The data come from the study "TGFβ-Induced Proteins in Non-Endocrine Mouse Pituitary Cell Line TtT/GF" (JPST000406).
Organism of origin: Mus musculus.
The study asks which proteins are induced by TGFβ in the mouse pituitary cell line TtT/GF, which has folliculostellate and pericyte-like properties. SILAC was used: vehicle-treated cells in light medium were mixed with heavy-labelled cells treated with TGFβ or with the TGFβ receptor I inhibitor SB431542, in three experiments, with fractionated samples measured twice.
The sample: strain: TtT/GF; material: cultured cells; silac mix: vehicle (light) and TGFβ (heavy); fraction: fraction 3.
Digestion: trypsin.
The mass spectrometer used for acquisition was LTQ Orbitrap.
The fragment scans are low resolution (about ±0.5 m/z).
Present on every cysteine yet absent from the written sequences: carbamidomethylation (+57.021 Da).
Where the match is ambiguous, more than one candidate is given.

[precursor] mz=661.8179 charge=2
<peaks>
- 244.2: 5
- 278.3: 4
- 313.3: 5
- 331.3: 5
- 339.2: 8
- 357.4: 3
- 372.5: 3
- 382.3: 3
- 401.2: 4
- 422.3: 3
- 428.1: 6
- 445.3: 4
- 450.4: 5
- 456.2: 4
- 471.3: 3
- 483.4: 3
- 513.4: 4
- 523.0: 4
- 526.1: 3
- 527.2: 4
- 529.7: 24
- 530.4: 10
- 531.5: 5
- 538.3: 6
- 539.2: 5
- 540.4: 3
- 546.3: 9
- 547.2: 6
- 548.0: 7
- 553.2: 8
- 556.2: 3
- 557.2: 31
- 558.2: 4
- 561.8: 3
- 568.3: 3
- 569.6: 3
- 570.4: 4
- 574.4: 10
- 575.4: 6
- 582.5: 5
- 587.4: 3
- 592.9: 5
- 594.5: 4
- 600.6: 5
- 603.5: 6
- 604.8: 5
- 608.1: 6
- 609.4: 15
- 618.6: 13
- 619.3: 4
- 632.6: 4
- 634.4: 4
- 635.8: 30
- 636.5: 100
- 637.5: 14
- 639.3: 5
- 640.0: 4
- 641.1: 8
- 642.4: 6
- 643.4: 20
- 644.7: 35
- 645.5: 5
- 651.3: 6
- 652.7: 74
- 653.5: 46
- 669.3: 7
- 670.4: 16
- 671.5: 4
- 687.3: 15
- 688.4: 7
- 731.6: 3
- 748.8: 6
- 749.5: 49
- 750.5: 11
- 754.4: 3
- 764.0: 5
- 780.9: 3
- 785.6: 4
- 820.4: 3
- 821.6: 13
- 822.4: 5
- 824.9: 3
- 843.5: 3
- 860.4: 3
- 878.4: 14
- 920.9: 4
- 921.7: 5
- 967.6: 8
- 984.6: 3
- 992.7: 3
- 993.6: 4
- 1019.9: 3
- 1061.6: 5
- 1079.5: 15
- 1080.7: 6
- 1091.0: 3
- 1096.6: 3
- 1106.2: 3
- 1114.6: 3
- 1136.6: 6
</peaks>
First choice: WGSNELPAEEGK(+6.02)
Chance of being right: 99%
Formula: C51[13C]6H85N15O21; Calculated mass: 1321.6246 Da; Matched intensity: 46%; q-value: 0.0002; Protein: Sarcoplasmic/endoplasmic reticulum calcium ATPase 2 (Atp2a2, O55143); Order not shown by the fragments: S3-N4, P7-E9, E10-K12
Ions assigned:
244.2	b2
339.2	y3
428.1	b4-NH3
445.3	b4
546.3	a5
556.2	b5-H2O
557.2	b5-NH3
558.2	b5-NH3 iso1
574.4	b5
636.5	y6
637.5	y6 iso1
652.7	precursor-H2O++
669.3	b6-H2O
670.4	b6-NH3
671.5	b6-NH3 iso1
687.3	b6
688.4	b6 iso1
749.5	y7
750.5	y7 iso1
878.4	y8
967.6	b9-NH3
984.6	b9
1061.6	y10-H2O
1079.5	y10
1136.6	y11